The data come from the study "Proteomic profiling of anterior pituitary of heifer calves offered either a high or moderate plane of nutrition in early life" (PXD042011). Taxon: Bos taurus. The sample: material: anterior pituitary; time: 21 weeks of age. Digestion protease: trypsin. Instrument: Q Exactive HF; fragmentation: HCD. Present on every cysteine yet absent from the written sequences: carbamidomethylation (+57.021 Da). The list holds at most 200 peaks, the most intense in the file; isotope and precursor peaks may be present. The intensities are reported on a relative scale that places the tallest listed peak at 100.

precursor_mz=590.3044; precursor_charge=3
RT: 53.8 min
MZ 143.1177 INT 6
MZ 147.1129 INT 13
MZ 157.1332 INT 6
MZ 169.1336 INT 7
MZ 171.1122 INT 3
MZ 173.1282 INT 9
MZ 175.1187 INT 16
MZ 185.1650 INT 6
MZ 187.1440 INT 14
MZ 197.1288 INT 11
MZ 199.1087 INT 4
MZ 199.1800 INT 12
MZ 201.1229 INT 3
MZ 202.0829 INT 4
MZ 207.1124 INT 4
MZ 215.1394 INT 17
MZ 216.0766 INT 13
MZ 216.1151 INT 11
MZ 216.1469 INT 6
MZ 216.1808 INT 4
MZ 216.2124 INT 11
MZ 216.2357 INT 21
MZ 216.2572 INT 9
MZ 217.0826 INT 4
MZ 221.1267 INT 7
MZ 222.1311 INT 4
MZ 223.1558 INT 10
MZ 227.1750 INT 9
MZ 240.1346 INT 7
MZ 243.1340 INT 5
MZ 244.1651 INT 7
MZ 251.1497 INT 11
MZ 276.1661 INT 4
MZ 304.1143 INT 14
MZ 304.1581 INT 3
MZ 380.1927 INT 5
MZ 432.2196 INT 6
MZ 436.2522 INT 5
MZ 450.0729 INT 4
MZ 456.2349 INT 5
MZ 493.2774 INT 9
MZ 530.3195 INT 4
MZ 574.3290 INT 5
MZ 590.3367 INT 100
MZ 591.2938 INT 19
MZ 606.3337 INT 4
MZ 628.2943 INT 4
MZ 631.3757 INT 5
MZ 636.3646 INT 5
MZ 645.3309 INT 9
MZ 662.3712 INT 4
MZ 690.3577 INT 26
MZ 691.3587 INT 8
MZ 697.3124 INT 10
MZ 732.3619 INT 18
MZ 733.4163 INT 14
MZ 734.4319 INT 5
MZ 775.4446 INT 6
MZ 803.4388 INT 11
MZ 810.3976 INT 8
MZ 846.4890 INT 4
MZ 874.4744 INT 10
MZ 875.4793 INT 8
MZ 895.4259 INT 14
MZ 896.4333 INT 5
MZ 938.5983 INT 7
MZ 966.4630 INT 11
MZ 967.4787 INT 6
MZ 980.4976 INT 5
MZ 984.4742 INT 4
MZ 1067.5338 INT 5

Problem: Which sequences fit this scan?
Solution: DRTFAVLAYSNVQER, probability 0.99

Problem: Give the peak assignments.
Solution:
- 175.1187: y1
- 304.1581: y2
- 432.2196: y3
- 645.3309: y5
- 690.3577: b6
- 691.3587: b6 M+1
- 732.3619: y6
- 775.4446: a7
- 803.4388: b7
- 874.4744: b8
- 875.4793: b8 M+1
- 895.4259: y7
- 896.4333: y7 M+1
- 966.4630: y8